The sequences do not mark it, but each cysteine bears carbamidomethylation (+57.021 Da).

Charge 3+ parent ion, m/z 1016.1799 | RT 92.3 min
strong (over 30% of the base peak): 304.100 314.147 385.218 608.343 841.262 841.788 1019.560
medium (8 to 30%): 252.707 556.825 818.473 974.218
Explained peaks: 608.343 = y4; 818.473 = y6; 1019.560 = y9; 314.147 = b5
ID: AGGAGVPAFYTSTGYGTLVQEGGSPIK[+56.0262]YNK
Reliability: 35%
Measured neutral mass: 3045.518 Da

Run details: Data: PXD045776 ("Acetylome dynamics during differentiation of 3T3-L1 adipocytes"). Taxonomy: Mus musculus. enzyme=trypsin. MS/MS acquired on Q Exactive HF.